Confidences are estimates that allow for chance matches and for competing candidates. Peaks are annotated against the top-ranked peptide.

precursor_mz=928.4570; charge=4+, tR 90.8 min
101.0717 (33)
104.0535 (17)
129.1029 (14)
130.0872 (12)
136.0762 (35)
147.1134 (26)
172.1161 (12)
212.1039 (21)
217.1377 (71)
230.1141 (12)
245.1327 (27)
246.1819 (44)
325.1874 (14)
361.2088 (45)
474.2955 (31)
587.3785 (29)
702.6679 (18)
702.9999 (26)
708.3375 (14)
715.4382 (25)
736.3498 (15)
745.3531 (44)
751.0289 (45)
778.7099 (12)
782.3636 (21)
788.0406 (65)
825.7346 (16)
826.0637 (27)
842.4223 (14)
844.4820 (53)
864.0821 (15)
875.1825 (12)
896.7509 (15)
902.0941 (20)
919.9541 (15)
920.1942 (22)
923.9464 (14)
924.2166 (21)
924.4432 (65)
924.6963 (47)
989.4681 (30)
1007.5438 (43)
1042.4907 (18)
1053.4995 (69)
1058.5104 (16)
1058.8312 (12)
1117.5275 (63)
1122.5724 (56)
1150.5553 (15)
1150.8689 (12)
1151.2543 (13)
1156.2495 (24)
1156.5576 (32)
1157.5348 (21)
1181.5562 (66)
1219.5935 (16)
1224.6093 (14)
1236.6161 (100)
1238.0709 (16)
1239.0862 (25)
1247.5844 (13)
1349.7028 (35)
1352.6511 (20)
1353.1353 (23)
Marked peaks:
mz,ion
147.1134,y1 +K
246.1819,y2 +V
361.2088,y3 +D
474.2955,y4 +L
587.3785,y5 +L
715.4382,y6 +Q
844.4820,y7 +E
1007.5438,y8 +Y
1122.5724,y9 +D
1236.6161,y10 +N
1349.7028,y11 +L
245.1327,b2 +ML
923.9464,b15 2+
989.4681,b16 2+ +M
1053.4995,b17 2+ +Q
702.6679,b17 3+
1117.5275,b18 2+ +Q
745.3531,b18 3+
1181.5562,b19 2+ +Q
788.0406,b19 3+
825.7346,b20 3+ +L
902.0941,b22 3+ +ND
129.1029,y1-H2O
130.0872,y1-NH3
1219.5935,y10-NH3
924.4432,y15-NH3 2+
217.1377,a2
101.0717,immonium Q
104.0535,immonium M
136.0762,immonium Y
702.9999,b17 3+ iso1
826.0637,b20 3+ iso1
Putative peptide: MLTDKEREMAEIRDQMQQQLNDYEQLLDVK, very high, 99%
Mods: none; Chemical formula: C155H256N44O55S3; Error: +6.4 ppm; Explained intensity: 67%; Protein: Lamin-B1 (LMNB1, P20700); Position in protein: 338-367; Protein's organism: Homo sapiens; Order taken from the database: M1-L2, T3-Q15

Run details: organism=Homo sapiens. The sample: extract: whole proteome; method: triplex SILAC (light/medium/heavy), basic reversed-phase fractionation, Q Exactive; silac mix: light DMSO, medium lenalidomide 1 uM, heavy lenalidomide 10 uM; fraction: 13. Protease for the digest: trypsin. Fragmented using HCD.